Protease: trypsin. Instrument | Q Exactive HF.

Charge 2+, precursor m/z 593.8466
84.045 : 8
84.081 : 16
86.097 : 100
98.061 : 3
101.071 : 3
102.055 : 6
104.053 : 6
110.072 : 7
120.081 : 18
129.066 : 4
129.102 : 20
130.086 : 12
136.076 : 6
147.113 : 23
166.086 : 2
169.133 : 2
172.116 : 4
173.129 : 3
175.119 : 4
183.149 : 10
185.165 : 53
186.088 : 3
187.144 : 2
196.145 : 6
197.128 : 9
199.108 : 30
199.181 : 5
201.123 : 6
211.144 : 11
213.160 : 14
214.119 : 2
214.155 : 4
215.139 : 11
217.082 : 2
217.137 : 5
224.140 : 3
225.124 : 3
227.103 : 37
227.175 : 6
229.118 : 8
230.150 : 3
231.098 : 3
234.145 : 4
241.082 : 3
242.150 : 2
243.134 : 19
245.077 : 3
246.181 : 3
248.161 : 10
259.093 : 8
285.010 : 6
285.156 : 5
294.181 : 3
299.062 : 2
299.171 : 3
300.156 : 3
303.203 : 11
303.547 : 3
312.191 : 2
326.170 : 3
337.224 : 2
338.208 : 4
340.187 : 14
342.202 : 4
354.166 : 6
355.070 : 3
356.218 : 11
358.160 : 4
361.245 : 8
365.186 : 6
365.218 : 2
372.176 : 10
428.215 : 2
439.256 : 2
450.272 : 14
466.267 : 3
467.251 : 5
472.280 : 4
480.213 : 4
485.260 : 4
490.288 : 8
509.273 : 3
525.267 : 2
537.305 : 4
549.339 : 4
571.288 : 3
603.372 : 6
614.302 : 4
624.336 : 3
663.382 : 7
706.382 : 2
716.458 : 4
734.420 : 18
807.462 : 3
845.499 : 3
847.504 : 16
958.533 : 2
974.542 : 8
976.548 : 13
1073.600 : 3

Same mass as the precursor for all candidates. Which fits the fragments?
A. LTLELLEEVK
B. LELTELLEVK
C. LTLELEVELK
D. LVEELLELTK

Final answer: D, LVEELLELTK. Matched b and y ions: 5 for A, 6 for B, 4 for C and 12 for D.

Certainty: 90%
Assignments: immonium E-18 at 84.045, immonium K-17 at 84.081, immonium L/I at 86.097, immonium E at 102.055, y1-18 at 129.102, y1-17 at 130.086, y1 at 147.113, a2 at 185.165, b2 at 213.160, y2-18 at 230.150, y2 at 248.161, internal ELL-18 at 338.208, b3 at 342.202, internal EEL-18 at 354.166, internal ELL at 356.218, internal VEE at 358.160, y3 at 361.245, internal EEL at 372.176, y4-18 at 472.280, internal EELL at 485.260, y4 at 490.288, y9^2 at 537.305, y5 at 603.372, y6 at 716.458, y7 at 845.499, y8 at 974.542, y9 at 1073.600
Probably mixed in: LPEIANVFGVK, charge 2, m/z 593.85; its peaks: b2 at 211.144, y2 at 246.181, y3 at 303.203, b3 at 340.187, y4 at 450.272, y5 at 549.339, y6 at 663.382, y7 at 734.420, y8 at 847.504, y9 at 976.548